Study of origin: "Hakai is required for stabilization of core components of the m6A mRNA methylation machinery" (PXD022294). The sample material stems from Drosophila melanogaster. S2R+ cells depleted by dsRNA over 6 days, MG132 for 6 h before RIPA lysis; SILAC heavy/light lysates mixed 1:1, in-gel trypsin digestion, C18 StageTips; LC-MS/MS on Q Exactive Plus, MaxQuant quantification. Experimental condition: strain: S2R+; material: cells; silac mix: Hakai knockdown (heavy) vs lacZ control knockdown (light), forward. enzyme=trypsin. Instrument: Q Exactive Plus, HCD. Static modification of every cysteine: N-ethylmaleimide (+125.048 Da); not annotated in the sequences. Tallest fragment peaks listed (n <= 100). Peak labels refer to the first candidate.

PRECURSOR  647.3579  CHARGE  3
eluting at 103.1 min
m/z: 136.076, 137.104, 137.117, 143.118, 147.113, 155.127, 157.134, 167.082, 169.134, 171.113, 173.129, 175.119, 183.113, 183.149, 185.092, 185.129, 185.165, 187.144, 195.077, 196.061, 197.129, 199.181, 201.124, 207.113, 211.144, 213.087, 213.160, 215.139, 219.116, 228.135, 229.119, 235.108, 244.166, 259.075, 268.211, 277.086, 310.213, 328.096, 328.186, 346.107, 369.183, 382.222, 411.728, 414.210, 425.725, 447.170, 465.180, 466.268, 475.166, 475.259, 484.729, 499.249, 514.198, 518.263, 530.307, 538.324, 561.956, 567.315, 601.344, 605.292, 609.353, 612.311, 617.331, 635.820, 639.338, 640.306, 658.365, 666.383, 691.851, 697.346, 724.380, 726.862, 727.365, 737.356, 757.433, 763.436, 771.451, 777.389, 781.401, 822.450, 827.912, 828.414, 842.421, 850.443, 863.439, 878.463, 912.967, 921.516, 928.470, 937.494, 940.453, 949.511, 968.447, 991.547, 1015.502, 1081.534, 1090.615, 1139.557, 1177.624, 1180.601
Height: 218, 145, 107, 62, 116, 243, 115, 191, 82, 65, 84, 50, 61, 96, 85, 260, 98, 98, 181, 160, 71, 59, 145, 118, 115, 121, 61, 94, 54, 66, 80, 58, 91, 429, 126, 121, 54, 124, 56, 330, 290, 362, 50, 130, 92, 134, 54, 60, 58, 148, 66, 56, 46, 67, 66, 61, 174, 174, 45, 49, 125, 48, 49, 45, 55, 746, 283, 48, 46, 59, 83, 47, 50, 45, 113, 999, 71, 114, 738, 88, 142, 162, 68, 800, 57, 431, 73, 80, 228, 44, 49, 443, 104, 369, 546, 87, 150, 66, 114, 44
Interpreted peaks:
ion	m/z
y1	147.113
y4	466.268
y5	567.315
y6	666.383
y7	763.436
y7^2	382.222
y8	878.463
y9	991.547
y10	1090.615
b3	414.210
b5	640.306
b6	737.356
b6^2	369.183
b7	850.443
b7^2	425.725
b8	949.511
b8^2	475.259
b10	1177.624
a5	612.311
a7	822.450
a8	921.516
PLV internal	310.213
VLD internal	328.186
PVTGY internal	518.263
PLVLD internal	538.324
PVTGYV internal	617.331
imm(Y)	136.076
Candidate: RQEPEPLVLDPVTGYVK (confidence 99%)
Molecular formula: C88H142N22O27
Monoisotopic mass: 1939.0415 Da
Matched intensity: 42%
Backbone bonds with an ion: 11 of 16
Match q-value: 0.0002
Precursor neutral mass: 1939.052 Da
Residues whose order the peaks leave open: R1-E3, P4-E5, G14-V16